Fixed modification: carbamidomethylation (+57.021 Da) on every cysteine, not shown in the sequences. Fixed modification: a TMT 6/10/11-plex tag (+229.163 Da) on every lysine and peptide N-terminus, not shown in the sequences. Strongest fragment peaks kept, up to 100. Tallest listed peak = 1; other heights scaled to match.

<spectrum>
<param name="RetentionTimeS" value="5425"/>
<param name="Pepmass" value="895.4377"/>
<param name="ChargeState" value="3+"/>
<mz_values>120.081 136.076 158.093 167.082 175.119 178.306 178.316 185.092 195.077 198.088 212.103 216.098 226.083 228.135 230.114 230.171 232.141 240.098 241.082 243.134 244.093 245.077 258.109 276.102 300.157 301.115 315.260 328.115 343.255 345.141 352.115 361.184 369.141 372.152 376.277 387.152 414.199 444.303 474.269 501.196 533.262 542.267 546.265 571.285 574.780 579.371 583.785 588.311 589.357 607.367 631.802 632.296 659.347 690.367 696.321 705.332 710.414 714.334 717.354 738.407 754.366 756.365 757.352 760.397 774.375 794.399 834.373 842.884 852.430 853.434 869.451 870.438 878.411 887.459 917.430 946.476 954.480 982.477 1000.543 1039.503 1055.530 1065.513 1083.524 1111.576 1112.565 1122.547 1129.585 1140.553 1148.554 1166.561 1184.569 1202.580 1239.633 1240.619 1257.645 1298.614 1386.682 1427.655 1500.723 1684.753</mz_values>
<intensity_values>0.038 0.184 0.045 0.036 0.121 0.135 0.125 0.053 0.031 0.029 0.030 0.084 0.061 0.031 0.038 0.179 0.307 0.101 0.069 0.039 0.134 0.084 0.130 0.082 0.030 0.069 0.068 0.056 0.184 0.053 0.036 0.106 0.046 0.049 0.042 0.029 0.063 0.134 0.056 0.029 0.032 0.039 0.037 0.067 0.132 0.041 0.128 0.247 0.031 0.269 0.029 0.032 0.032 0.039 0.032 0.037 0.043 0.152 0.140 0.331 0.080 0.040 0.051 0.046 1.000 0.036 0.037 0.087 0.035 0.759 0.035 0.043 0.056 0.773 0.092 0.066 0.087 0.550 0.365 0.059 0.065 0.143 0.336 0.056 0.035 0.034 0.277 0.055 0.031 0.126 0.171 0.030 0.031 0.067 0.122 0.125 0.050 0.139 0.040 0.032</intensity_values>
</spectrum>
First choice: ITYMDETTNEQEILGENLEGR
Reliability: firm, 99%
Next best: -
PTMs: only the fixed ones; Elemental formula: C110[13C]4H183N28[15N]O43S; Mass error: +2.3 ppm; Backbone bonds with an ion: 20 of 20; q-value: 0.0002
Peak assignments: 136.076 is immonium Y, 158.093 is y1-NH3, 175.119 is y1, 198.088 is internal-TN-H2O, 216.098 is internal-TN, 226.083 is internal-NE-H2O, 228.135 is internal-NL, 230.114 is internal-EQ-CO, 230.171 is intact tag, 232.141 is y2, 240.098 is internal-EQ-H2O, 243.134 is internal-EI, 244.093 is internal-NE, 245.077 is internal-DE, 258.109 is internal-EQ, 300.157 is internal-LGE, 301.115 is internal-GEN, 315.260 is a1, 343.255 is b1, 345.141 is internal-TNE, 361.184 is y3, 369.141 is internal-EQE-H2O, 372.152 is internal-NEQ, 387.152 is internal-EQE, 414.199 is internal-LGEN, 444.303 is b2, 474.269 is y4, 501.196 is internal-NEQE, 571.285 is y5-NH3, 579.371 is a3, 588.311 is y5, 589.357 is b3-H2O, 607.367 is b3, 710.414 is a4, 717.354 is y6, 738.407 is b4, 756.365 is y7-H2O, 757.352 is y7-NH3, 774.375 is y7, 853.434 is b5, 869.451 is y8-H2O, 870.438 is y8-NH3, 887.459 is y8, 954.480 is a6, 982.477 is b6, 1000.543 is y9, 1055.530 is a7, 1065.513 is b7-H2O, 1083.524 is b7, 1111.576 is y10-H2O, 1112.565 is y10-NH3, 1129.585 is y10, 1166.561 is b8-H2O, 1184.569 is b8, 1239.633 is y11-H2O, 1240.619 is y11-NH3, 1257.645 is y11, 1298.614 is b9, 1386.682 is y12, 1427.655 is b10, 1500.723 is y13, 1684.753 is b12

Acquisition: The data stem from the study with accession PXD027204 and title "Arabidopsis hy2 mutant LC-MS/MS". Material from Arabidopsis thaliana was analysed. Seedlings lysed in urea/SDS buffer, FASP digestion, TMT6 labelling, offline pre-fractionation on Ultimate 3000, nano-LC-MS/MS on Orbitrap Fusion Lumos with EASY-nLC; Proteome Discoverer 2.1 and Scaffold Q+. Sample conditions: strain: Col-4; material: seedlings; genotype: wild type; medium: half-strength Murashige and Skoog, 1% sucrose, agar; fraction: 5. The enzyme used for digestion was trypsin. Instrument: Orbitrap Fusion Lumos; fragmentation: HCD.